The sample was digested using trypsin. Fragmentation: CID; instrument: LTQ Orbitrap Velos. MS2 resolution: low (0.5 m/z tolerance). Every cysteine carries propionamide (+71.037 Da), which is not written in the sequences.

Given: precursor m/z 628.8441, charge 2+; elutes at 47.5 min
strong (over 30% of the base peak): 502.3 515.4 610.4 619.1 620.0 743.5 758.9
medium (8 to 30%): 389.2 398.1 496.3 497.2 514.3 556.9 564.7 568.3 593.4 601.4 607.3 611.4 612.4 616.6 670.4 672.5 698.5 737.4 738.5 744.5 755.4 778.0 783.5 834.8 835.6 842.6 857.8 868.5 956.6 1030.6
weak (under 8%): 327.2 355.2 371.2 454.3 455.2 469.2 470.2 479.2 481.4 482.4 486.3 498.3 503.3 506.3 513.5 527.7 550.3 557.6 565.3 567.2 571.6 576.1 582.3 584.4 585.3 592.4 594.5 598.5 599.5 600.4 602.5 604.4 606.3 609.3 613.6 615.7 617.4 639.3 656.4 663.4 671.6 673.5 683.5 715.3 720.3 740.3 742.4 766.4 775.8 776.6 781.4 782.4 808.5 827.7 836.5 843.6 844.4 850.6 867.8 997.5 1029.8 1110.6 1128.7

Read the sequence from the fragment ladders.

Converting the precursor at m/z 628.8441 (2+) to neutral mass gives 1255.674 Da.

Here is the y series, read from the C-terminus and starting from water plus a proton (19.018):
y 389.2: +370.2 = an open gap
y 502.3: +113.1 = L/I
y 601.4: +99.1 = V
y 672.5: +71.1 = A
y 743.5: +71.0 = A
y 842.6: +99.1 = V
y 956.6: +114.0 = N
y 1128.7: +172.1 = a gap that fits A + T, or D + G (order open)
The whole peptide (MH+) lies 128.0 above the last y ion, matching a gap that fits K/Q, or A + G (order open)

The b series is read from the N-terminus and starts from a proton (1.007):
b 514.3: +513.3 = an open gap
b 585.3: +71.0 = A
b 656.4: +71.1 = A
b 755.4: +99.0 = V
b 868.5: +113.1 = L/I
b 997.5: +129.0 = E
b 1110.6: +113.1 = L/I
Spacing between the final b ion and MH+ minus water: 128.1 = K/Q

That gives <gap 128.0><gap 172.1>NVAAVLEL(K/Q); these steps do not settle the rest. Each L may be isoleucine.

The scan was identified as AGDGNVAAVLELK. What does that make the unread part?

The gap of 128.0 is AG, calculated 128.059.
The gap of 172.1 is DG, calculated 172.048.
Whole peptide: calculated 1255.677 Da, measured 1255.674.

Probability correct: 99%
Peak annotations: y3 389.2; b5-NH3 398.1; b6-H2O 496.3; b6-NH3 497.2; b6-NH3 isotope 498.3; y4 502.3; y4 isotope 503.3; b6 514.3; b7-NH3 568.3; b7 585.3; y12^2+ 593.4; y5 601.4; y5 isotope 602.5; b8-NH3 639.3; b8 656.4; y6 672.5; y6 isotope 673.5; b9-H2O 737.4; b9-NH3 738.5; y7 743.5; y7 isotope 744.5; b9 755.4; y8 842.6; y8 isotope 843.6; b10 868.5; y9 956.6; b11 997.5; b12 1110.6; y11 1128.7